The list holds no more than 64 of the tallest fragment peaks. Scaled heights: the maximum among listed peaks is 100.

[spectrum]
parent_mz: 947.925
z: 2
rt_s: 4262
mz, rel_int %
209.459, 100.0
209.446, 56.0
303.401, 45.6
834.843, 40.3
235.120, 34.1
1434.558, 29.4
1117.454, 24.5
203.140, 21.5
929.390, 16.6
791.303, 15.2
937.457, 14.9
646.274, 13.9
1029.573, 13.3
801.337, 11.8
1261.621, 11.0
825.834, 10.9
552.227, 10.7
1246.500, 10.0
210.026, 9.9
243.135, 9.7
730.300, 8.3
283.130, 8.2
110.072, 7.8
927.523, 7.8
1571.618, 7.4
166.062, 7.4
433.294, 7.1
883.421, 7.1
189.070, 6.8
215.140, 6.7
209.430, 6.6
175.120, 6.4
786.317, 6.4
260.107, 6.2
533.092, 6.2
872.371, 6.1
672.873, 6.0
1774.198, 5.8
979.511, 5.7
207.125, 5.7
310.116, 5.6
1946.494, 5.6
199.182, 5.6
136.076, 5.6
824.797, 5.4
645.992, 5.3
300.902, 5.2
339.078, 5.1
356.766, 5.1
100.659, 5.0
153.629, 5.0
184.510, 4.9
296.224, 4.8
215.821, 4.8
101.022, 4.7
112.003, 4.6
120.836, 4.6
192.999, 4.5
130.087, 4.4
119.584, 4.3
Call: LLPHGMEGMGPEHSSC(cam)R
How sure: very strong, 99%
Modified residues: carbamidomethylation on C16
Calculated monoisotopic mass: 1893.8284 Da
Explained intensity: 27%
Backbone bonds with an ion: 9 of 16
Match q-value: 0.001
Protein's organism: Drosophila melanogaster
Observed mass: 1893.835 Da
Order not fixed by the main ion series: G5-M6, G8-M9, P11-E12, H13-C16
Fragment matches: 110.072 (imm H), 175.120 (y1), 199.182 (a2), 552.227 (int. PHGME), 646.274 (y5), 786.317 (y14^2), 825.834 (y15-H2O^2), 834.843 (y15^2), 872.371 (y7), 929.390 (y8), 1117.454 (y10), 1246.500 (y11), 1434.558 (y13), 1571.618 (y14)

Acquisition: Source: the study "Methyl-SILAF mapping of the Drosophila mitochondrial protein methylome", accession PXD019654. The sample was obtained from Drosophila melanogaster. Proteins were cut into peptides with trypsin. Fragmented by HCD.